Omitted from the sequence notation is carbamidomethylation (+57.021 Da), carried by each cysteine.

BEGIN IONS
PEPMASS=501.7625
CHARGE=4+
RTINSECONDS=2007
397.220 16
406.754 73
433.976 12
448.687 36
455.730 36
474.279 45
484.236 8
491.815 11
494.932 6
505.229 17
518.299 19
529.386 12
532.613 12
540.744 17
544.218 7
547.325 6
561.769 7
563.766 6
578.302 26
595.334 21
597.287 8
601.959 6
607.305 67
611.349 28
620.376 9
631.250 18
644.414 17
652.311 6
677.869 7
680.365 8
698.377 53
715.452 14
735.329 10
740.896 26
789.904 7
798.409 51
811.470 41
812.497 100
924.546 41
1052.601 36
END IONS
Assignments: 474.279 [y3], 611.349 [y4], 698.377 [y5], 811.470 [y6], 924.546 [y7], 1052.601 [y8], 595.334 [y9^2+], 397.220 [y9^3+], 740.896 [y12^2+], 798.409 [y13^2+], 532.613 [y13^3+], 578.302 [y14^3+], 433.976 [y14^4+], 607.305 [y15^3+], 455.730 [y15^4+], 652.311 [b7], 540.744 [b10^2+], 597.287 [b11^2+], 680.365 [y5-H2O], 518.299 [y8-NH3^2+], 789.904 [y13-NH3^2+]
ID: AISHDAGYHQLISHWLR, 0.99
Mods: none | Calculated mass: 2003.0126 Da | Precursor mass error: +4.1 ppm | Explained intensity: 61% | Bonds covered: 12 of 16 | Measured neutral mass: 2003.021 Da | Order taken from the database: A1-I2, A6-G7, W15-R17

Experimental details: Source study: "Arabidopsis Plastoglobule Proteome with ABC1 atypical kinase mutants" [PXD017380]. The sample under study is from Arabidopsis thaliana. Thylakoids pelleted from leaf homogenate; plastoglobules released by sonication and floated on sucrose, lyophilized; SDS-PAGE, lanes cut into 7 or 9 slices, in-gel trypsin digestion; label-free nano-LC-MS/MS on Q Exactive. Sample conditions: strain: Col-0; time: 2.5 weeks growth; medium: soil, 16 hour photoperiod. Protease used: trypsin. The mass spectrometer used for acquisition was Q Exactive.